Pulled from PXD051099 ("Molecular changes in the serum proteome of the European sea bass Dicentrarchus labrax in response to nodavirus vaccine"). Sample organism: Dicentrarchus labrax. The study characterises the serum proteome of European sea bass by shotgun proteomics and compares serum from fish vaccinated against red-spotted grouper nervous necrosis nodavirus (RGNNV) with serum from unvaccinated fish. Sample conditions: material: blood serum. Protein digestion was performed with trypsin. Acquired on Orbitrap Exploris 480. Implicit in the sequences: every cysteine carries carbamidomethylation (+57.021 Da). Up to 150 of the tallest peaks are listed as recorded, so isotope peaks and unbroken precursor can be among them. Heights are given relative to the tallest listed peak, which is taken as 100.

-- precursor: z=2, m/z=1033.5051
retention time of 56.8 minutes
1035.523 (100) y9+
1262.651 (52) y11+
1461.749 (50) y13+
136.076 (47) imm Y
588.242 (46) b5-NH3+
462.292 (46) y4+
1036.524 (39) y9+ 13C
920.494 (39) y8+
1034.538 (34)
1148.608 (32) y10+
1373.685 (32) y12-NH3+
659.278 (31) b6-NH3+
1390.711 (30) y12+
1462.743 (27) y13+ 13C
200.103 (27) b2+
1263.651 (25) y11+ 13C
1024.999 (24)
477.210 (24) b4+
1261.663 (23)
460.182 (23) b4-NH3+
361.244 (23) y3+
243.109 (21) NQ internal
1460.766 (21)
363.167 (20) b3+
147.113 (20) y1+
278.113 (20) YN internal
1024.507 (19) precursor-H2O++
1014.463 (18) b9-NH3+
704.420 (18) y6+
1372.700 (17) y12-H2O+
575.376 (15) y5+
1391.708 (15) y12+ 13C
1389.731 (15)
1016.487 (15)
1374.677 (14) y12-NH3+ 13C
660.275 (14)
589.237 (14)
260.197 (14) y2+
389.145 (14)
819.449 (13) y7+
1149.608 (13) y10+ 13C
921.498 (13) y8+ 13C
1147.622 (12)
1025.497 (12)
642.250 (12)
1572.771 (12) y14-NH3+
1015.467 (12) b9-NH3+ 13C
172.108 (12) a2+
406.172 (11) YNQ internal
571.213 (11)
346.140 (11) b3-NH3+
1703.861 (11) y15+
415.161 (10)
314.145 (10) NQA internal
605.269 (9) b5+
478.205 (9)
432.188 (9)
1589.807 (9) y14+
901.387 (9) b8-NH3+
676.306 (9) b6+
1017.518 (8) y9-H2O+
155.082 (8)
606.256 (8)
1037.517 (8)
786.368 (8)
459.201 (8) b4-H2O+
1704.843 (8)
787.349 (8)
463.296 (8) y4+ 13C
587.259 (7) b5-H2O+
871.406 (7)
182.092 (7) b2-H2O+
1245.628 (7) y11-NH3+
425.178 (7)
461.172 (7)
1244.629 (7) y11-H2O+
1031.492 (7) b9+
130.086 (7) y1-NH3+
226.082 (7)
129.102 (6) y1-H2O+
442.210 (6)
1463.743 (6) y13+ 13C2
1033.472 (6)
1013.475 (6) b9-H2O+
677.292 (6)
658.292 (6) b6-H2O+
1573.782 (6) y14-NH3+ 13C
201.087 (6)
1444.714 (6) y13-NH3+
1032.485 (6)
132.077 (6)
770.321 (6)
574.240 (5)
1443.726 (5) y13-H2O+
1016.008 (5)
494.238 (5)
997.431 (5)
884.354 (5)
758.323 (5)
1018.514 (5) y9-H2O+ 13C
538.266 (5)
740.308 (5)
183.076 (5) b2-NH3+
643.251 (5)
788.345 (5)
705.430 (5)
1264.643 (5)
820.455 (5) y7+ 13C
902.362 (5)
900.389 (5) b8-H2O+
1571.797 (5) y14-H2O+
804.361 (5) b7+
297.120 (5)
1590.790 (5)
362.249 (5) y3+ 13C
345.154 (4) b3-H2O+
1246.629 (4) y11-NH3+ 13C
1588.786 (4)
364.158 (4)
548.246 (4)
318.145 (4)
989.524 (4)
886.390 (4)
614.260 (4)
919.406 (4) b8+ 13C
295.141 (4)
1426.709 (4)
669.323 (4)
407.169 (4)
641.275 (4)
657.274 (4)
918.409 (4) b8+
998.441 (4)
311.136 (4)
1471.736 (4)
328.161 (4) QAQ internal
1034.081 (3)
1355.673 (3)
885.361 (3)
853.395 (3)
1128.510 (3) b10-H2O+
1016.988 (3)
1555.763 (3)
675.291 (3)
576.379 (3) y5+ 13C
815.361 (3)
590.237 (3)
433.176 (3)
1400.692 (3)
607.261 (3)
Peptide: QAYNQAQNIN[+0.9840]TDEITTLK (confidence 0.99)
Calculated mass: 2064.9964 Da
Mass error: -0.4 ppm
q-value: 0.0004
From protein: Apolipoprotein A-I (LOC127362115, A0A8P4GDQ8)
Taxon: Dicentrarchus labrax
Residues whose order the peaks leave open: Q1-A2